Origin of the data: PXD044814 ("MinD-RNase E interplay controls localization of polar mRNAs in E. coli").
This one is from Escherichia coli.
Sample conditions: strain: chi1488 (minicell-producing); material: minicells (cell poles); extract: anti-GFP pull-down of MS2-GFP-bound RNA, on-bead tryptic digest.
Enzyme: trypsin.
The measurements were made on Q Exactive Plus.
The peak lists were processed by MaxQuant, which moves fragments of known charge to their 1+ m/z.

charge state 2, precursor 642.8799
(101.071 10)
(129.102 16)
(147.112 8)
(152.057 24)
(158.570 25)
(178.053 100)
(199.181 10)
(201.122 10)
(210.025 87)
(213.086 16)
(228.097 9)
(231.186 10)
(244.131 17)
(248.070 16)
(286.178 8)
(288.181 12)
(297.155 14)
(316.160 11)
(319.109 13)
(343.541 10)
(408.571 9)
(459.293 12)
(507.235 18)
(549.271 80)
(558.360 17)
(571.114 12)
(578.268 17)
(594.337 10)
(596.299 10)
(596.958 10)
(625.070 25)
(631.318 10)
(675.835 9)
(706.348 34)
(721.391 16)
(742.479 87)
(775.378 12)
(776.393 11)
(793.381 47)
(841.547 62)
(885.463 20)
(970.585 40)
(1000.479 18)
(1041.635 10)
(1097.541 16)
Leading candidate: AATAEVAIVAIQK
Confidence: confident
Not ruled out: none in contention
Chemical formula: C57H101N15O18 | Mass error: +0.3 ppm | Intensity explained: 29% | Backbone bonds with an ion: 7 of 12 | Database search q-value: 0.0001 | Protein match: Uncharacterized Na(+)/H(+) exchanger YjcE (yjcE, P32703) | Residues: 440-452 | Order not shown by the fragments: A1-T3, A7-I8, A10-Q12
Matched peaks:
ion	m/z
y1	147.11
y4	459.29
y5	558.36
y7	742.48
y8	841.55
y9	970.59
y10	1041.64
b3	244.13
y1-H2O	129.10
b4-H2O	297.16
b7-H2O	596.30
Imm-Q	101.07